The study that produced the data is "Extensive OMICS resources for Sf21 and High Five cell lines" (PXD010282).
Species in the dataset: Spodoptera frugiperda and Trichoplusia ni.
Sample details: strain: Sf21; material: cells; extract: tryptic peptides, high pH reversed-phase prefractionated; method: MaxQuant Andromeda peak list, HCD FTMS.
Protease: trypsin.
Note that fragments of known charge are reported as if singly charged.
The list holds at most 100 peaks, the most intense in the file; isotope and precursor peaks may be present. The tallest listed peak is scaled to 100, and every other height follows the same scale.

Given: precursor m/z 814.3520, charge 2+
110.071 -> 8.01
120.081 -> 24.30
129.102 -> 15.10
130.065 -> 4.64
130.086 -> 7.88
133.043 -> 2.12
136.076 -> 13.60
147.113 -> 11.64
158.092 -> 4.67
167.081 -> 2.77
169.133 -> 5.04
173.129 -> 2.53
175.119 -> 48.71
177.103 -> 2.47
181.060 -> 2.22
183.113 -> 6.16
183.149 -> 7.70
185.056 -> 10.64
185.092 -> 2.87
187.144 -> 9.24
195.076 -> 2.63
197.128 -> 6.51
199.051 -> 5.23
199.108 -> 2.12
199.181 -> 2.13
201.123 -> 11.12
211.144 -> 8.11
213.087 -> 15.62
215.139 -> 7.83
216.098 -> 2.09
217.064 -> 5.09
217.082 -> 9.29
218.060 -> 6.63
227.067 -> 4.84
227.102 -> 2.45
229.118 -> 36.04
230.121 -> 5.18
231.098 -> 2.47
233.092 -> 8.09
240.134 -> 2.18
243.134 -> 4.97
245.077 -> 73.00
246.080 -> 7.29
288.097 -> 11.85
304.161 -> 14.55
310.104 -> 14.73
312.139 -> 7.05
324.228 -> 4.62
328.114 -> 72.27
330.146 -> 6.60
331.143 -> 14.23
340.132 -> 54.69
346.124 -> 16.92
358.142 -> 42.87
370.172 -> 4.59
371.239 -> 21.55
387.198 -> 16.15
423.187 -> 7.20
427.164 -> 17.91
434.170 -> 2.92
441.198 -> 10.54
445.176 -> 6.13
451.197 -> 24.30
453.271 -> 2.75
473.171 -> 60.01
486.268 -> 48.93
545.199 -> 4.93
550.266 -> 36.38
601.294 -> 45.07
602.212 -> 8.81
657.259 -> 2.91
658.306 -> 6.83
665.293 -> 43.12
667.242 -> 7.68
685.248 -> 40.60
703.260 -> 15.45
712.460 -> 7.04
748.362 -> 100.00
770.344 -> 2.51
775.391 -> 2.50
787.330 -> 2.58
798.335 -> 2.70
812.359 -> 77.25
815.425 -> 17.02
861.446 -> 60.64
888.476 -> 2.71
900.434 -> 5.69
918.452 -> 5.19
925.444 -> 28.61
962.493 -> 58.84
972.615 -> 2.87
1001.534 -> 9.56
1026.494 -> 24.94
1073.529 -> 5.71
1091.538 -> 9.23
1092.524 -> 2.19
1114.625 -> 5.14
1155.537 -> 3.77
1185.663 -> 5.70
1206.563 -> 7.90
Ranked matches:
#1 C[Pyro-carbamidomethyl]TLDETLFDVM[Oxidation]ER (70%)
Peaks accounted for: imm. F = 120.081; y1-NH3 = 158.092; y1 = 175.119; a2 = 217.064; y2 = 304.161; internal DET-H2O = 328.114; a3 = 330.146; b3-H2O = 340.132; internal DET = 346.124; b3 = 358.142; y3-CH4SO = 387.198; y3-NH3 = 434.170; a4 = 445.176; y3 = 451.197; b4 = 473.171; y4-CH4SO = 486.268; y4 = 550.266; y5-CH4SO = 601.294; b5 = 602.212; y5 = 665.293; b6-H2O = 685.248; b6 = 703.260; y6-CH4SO = 748.362; b7-H2O = 798.335; y6 = 812.359; y7-CH4SO = 861.446; y7 = 925.444; y8-CH4SO = 962.493; y8 = 1026.494; y9-CH4SO = 1091.538; y9 = 1155.537; y10-CH4SO = 1206.563